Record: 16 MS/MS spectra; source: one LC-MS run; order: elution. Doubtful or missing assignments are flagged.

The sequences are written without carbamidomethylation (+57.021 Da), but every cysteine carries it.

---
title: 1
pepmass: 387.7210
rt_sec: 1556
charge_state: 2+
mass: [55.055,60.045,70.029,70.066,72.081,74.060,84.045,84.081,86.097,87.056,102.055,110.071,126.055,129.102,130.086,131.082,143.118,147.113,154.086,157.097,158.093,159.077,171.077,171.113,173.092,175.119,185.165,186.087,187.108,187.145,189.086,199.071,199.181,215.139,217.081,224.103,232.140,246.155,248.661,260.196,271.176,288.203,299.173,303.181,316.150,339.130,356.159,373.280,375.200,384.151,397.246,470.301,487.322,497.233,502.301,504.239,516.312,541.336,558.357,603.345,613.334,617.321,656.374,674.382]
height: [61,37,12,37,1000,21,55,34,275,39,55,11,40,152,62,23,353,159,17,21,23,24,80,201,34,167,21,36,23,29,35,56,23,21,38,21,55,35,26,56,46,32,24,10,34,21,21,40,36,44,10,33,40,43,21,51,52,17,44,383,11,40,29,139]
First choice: ESANLIK, 99%
Fragment annotation: imm. S = 60.045; imm. E-H2O = 84.045; imm. K-NH3 = 84.081; imm. L/I = 86.097; imm. N = 87.056; a1+ = 102.055; y1-H2O+ = 129.102; y1-NH3+ = 130.086; y1+ = 147.113; a2+ = 189.086; b2-H2O+ = 199.071; b2+ = 217.081; y2+ = 260.196; int. ANL = 299.173; y3+ = 373.280; b4-H2O+ = 384.151; y4-NH3+ = 470.301; y4+ = 487.322; b5-H2O+ = 497.233; y5-NH3+ = 541.336; y5+ = 558.357

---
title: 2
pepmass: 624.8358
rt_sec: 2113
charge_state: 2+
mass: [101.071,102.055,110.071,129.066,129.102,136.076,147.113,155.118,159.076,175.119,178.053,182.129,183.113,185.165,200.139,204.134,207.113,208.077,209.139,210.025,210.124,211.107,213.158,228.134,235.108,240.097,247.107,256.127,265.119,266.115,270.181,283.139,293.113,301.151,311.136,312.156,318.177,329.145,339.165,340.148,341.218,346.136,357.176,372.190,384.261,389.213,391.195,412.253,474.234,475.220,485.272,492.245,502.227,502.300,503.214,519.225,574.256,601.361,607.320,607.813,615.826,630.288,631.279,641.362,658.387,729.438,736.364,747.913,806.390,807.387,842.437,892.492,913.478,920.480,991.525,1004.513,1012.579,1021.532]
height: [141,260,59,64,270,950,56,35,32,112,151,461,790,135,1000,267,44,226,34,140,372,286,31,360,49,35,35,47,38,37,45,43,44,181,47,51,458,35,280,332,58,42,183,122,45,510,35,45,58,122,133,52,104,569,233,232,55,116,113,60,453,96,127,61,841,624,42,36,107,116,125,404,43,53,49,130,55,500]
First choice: QVEYAGVLANGK, 99%
Fragment annotation: a1+ = 101.071; imm. E = 102.055; int. AG = 129.066; y1-H2O+ = 129.102; imm. Y = 136.076; y1+ = 147.113; int. VL-CO = 185.165; a2+ = 200.139; y2+ = 204.134; int. YA-CO = 207.113; b2-H2O+ = 210.124; b2-NH3+ = 211.107; int. VL = 213.158; b2+ = 228.134; int. YA = 235.108; int. EY-CO = 265.119; int. GVL = 270.181; int. EY = 293.113; y3-NH3+ = 301.151; y3+ = 318.177; b3-H2O+ = 339.165; b3-NH3+ = 340.148; int. AGVL = 341.218; b3+ = 357.176; y4-NH3+ = 372.190; y4+ = 389.213; int. YAGV = 391.195; y5-NH3+ = 485.272; b4-H2O+ = 502.227; y5+ = 502.300; b4-NH3+ = 503.214; b5-NH3+ = 574.256; y6+ = 601.361; precursor-H2O++ = 615.826; b6-H2O+ = 630.288; b6-NH3+ = 631.279; y7-NH3+ = 641.362; y7+ = 658.387; b8-H2O+ = 842.437; y9+ = 892.492; b9-H2O+ = 913.478; y10-NH3+ = 1004.513; y10+ = 1021.532

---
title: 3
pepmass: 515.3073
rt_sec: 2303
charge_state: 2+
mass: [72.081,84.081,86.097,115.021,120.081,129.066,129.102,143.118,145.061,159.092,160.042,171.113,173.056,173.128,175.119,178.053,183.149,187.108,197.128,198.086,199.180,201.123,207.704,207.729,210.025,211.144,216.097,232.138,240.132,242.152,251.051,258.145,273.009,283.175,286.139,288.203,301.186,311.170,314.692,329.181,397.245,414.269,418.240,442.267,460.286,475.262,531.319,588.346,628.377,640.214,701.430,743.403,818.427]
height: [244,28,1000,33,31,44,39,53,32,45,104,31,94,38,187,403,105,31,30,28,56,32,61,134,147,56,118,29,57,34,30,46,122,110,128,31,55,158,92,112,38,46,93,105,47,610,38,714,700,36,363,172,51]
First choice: AGSLLLGGSVR, 99%
Fragment annotation: imm. V = 72.081; imm. L/I = 86.097; b2+ = 129.066; int. LG-CO = 143.118; int. GS = 145.061; int. LG = 171.113; int. SL-CO = 173.128; y1+ = 175.119; int. SV = 187.108; b3-H2O+ = 198.086; int. SL = 201.123; b3+ = 216.097; int. GSL-H2O = 240.132; int. GSL = 258.145; a4+ = 301.186; b4-H2O+ = 311.170; b4+ = 329.181; a5+ = 414.269; y4+ = 418.240; b5+ = 442.267; y5+ = 475.262; y6+ = 588.346; y7+ = 701.430
Further peaks fit a co-eluting peptide: DGLDPATALR, 2+, precursor 514.77. Ions: b2+ = 173.056; b3+ = 286.139; y2+ = 288.203; y4+ = 460.286; y6+ = 628.377; y7+ = 743.403

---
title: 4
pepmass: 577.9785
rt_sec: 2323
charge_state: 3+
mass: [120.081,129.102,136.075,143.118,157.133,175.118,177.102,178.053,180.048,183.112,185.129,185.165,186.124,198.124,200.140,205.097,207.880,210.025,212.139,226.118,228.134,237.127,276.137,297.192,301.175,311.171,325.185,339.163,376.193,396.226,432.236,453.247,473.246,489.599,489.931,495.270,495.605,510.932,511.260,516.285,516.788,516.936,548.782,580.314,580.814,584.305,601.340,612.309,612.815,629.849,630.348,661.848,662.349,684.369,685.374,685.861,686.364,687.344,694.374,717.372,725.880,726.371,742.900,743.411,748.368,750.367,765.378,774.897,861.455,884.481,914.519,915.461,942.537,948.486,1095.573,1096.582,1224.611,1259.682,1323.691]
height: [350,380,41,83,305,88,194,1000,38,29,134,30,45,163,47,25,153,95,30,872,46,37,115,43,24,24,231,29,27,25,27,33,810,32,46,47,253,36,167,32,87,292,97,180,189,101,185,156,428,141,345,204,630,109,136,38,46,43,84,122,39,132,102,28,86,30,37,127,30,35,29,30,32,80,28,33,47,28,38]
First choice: LAPQVGAFSLM(ox)KPSGGR, 99%
Fragment annotation: imm. F = 120.081; a2+ = 157.133; y1+ = 175.118; b2+ = 185.129; int. VGA = 228.134; y5++ = 237.127; int. GAF = 276.137; y6++ = 301.175; int. PQV = 325.185; y4+ = 376.193; int. APQV = 396.226; int. PQVGA = 453.247; y5+ = 473.246; y12-CH4SO++ = 580.314; y12-CH4SO++ iso1 = 580.814; y6-NH3+ = 584.305; y6+ = 601.340; y12++ = 612.309; y13-CH4SO++ = 629.849; b12++ = 630.348; y13++ = 661.848; y14-NH3++ = 717.372; y14++ = 725.880; y7+ = 748.368; y8+ = 861.455; y9+ = 948.486; y10+ = 1095.573; y10+ iso1 = 1096.582; b12+ = 1259.682

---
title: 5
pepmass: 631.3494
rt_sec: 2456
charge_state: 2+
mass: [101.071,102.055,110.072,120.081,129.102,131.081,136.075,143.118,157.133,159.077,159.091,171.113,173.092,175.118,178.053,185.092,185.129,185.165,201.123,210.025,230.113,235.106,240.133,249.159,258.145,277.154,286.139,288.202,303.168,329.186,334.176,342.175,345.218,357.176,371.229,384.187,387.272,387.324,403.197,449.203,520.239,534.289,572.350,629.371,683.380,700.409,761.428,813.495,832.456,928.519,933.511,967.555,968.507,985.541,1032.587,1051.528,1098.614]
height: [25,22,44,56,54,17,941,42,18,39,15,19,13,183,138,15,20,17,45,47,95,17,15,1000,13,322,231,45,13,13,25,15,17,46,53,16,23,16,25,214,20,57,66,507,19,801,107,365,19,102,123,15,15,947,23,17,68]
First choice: YLGDIAGGQVIR, 99%
Fragment annotation: imm. Q = 101.071; imm. Y = 136.075; int. LG-CO = 143.118; int. IA-CO = 157.133; int. LG = 171.113; y1+ = 175.118; int. IA = 185.129; a2+ = 249.159; b2+ = 277.154; int. LGD = 286.139; y2+ = 288.202; b3+ = 334.176; int. GGQV = 342.175; int. GDIA = 357.176; y3+ = 387.272; b4+ = 449.203; y5+ = 572.350; y6+ = 629.371; y7-NH3+ = 683.380; y7+ = 700.409; y8+ = 813.495; y9+ = 928.519; y10-NH3+ = 968.507; y10+ = 985.541; y11+ = 1098.614
Further peaks fit a co-eluting peptide: SAAVTAPTLAFGR, 2+, precursor 631.35. Ions: b2+ = 159.077; b3+ = 230.113; y7+ = 761.428; y9+ = 933.511; y10+ = 1032.587

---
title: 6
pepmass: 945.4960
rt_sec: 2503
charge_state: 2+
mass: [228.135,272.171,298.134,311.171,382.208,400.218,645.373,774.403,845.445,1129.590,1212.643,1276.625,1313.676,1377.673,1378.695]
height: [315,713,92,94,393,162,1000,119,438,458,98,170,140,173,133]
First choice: VQTAITM(ox)GQVAEPYIPR, 99%
Fragment annotation: b2+ = 228.135; y2+ = 272.171; b3-H2O+ = 311.171; b4-H2O+ = 382.208; b4+ = 400.218; y5+ = 645.373; y6+ = 774.403; y7+ = 845.445; y10+ = 1129.590; y11+ = 1276.625; y12-CH4SO+ = 1313.676; y12+ = 1377.673

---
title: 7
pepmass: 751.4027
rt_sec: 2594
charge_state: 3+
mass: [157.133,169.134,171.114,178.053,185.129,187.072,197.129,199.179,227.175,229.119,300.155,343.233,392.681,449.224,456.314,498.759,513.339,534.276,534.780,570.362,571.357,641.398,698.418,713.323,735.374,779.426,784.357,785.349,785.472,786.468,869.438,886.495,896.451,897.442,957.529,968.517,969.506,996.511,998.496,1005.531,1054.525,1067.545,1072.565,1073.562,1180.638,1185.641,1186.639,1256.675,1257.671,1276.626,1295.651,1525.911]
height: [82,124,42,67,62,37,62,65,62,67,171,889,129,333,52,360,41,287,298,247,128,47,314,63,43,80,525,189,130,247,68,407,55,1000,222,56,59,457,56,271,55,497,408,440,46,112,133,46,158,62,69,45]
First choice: RPEGSEGALVAIDATSGAGGLPVK, 99%
Fragment annotation: int. AL-CO = 157.133; int. PV-CO = 169.134; int. VA = 171.114; int. AL = 185.129; int. EG = 187.072; int. PV = 197.129; int. ID = 229.119; int. AID = 300.155; y3+ = 343.233; b8++ = 392.681; b9++ = 449.224; y4+ = 456.314; b10++ = 498.759; y5+ = 513.339; b11++ = 534.276; b11++ iso1 = 534.780; y6+ = 570.362; y7+ = 641.398; y8+ = 698.418; b7+ = 713.323; b8+ = 784.357; y10+ = 886.495; b9+ = 897.442; y11+ = 957.529; a10+ = 968.517; b10+ = 996.511; b11+ = 1067.545; y12+ = 1072.565; y12+ iso1 = 1073.562; b12+ = 1180.638; y13+ = 1185.641; y13+ iso1 = 1186.639; y14+ = 1256.675; b13+ = 1295.651

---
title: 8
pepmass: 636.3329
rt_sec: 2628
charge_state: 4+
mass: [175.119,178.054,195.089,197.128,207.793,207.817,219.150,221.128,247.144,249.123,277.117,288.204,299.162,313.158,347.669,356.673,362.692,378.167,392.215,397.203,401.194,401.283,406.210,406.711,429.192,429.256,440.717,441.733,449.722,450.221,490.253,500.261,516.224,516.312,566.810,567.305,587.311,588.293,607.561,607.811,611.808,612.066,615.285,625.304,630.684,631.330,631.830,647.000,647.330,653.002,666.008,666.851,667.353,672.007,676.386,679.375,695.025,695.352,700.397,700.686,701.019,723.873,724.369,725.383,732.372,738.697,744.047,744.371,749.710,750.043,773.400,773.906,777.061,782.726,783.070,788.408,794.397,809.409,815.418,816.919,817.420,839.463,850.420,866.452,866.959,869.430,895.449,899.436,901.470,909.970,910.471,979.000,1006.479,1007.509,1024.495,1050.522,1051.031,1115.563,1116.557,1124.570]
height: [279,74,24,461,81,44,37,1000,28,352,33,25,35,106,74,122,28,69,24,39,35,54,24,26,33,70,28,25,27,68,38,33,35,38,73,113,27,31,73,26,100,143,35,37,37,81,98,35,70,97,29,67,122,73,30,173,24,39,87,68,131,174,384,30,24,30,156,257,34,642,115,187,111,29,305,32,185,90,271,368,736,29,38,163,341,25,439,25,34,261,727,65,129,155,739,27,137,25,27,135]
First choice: VPVFSGHSVSVNAEFERPLSVER, 99%
Fragment annotation: y1+ = 175.119; b2+ = 197.128; b7++ = 362.692; b8-H2O++ = 397.203; b8++ = 406.210; y4+ = 490.253; y9++ = 566.810; b6+ = 587.311; int. PVFSGH = 625.304; y10++ = 631.330; precursor-H2O++++ = 631.830; b18+++ = 647.330; y11++ = 666.851; y6+ = 700.397; y19+++ = 700.686; y19+++ iso1 = 701.019; y12++ = 723.873; b7+ = 724.369; y20+++ = 749.710; y13++ = 773.400; y13++ iso1 = 773.906; y21+++ = 782.726; y14++ = 816.919; y7-NH3+ = 839.463; y15++ = 866.452; y16-NH3++ = 901.470; y16++ = 909.970; b9+ = 910.471; y19++ = 1050.522; y9-NH3+ = 1115.563; y9-NH3+ iso1 = 1116.557

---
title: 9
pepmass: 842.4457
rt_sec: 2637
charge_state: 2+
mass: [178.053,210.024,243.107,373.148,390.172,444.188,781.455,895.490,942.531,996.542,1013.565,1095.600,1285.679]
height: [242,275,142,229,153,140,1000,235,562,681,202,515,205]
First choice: QNFAQVTNPPLDAIR, 90%
Fragment annotation: b2+ = 243.107; b3-NH3+ = 373.148; b3+ = 390.172; b4-NH3+ = 444.188; y7+ = 781.455; y8+ = 895.490; y9+ = 996.542; y10+ = 1095.600

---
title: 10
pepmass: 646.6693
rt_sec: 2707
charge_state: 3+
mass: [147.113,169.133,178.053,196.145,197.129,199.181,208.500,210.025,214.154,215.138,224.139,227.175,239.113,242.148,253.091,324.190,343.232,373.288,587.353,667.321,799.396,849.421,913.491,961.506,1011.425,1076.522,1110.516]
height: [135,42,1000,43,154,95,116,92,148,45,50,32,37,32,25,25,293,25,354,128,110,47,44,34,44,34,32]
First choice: QLVGLVDHDASTDPFPVK, 90%
Fragment annotation: y1+ = 147.113; int. PV-CO = 169.133; int. PV = 197.129; a2+ = 214.154; b2-H2O+ = 224.139; b2+ = 242.148; int. DH = 253.091; b3-NH3+ = 324.190; y3+ = 343.232; y5+ = 587.353; b13-H2O++ = 667.321; y15++ = 799.396; y9+ = 961.506; y10+ = 1076.522

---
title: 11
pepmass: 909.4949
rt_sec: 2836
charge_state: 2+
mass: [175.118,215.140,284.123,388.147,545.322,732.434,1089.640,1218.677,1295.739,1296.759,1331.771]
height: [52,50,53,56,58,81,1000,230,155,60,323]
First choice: GQDSVLEPLFSAGTLKR, 90%
Fragment annotation: y1+ = 175.118; int. TL = 215.140; b4+ = 388.147; y10++ = 545.322; y7+ = 732.434; y10+ = 1089.640; y11+ = 1218.677; y12+ = 1331.771

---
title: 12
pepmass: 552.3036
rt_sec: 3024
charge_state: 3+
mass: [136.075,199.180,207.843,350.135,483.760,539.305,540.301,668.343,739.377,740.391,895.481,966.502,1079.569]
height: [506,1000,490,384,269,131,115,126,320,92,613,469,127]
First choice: LIGEYLAGVAEHLNR, 90%
Fragment annotation: imm. Y = 136.075; a2+ = 199.180; int. GEY = 350.135; y9++ = 483.760; y4+ = 539.305; y10++ = 540.301; y5+ = 668.343; y6+ = 739.377; y8+ = 895.481; y9+ = 966.502

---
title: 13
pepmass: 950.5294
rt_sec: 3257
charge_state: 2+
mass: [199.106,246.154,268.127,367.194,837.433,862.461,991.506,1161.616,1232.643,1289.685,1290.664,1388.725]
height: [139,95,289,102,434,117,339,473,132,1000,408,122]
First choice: ILPTSVGAGLEEVQFLAR, 90%
Fragment annotation: int. PT = 199.106; y2+ = 246.154; y16++ = 837.433; y7+ = 862.461; y8+ = 991.506; y10+ = 1161.616; y11+ = 1232.643; y12+ = 1289.685; y13+ = 1388.725

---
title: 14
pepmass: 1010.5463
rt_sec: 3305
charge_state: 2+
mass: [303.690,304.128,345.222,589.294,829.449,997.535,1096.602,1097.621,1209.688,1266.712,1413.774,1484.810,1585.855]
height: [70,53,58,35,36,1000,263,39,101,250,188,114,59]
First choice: YSALTAFGLVPAGLAGADVAR, 90%
Fragment annotation: b3-H2O+ = 304.128; y3+ = 345.222; b6-H2O+ = 589.294; y9+ = 829.449; y11+ = 997.535; y12+ = 1096.602; y13+ = 1209.688; y14+ = 1266.712; y15+ = 1413.774; y16+ = 1484.810; y17+ = 1585.855

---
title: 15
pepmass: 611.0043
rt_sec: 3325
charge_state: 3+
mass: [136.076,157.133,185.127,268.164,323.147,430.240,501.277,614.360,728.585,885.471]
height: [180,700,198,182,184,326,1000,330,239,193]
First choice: AITVVLDAYEAALAASPR, 90%
Fragment annotation: imm. Y = 136.076; a2+ = 157.133; b2+ = 185.127; b3-H2O+ = 268.164; y4+ = 430.240; y5+ = 501.277; y6+ = 614.360; y9+ = 885.471

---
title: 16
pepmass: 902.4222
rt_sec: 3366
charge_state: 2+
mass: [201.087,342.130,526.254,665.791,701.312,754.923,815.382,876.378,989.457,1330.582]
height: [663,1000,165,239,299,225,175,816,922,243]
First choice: GVRDGEFDLPEDLAAEA, 60%; alternatively none of these, 40%
Fragment annotation: y2-H2O+ = 201.087; int. PED = 342.130; b12++ = 665.791; y8+ = 815.382; b8+ = 876.378; b9+ = 989.457; b12+ = 1330.582

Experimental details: The sample analysed here came from Amycolatopsis mediterranei S699. Conditions of this sample: material: cells. For digestion, trypsin was used. Acquired on Q Exactive.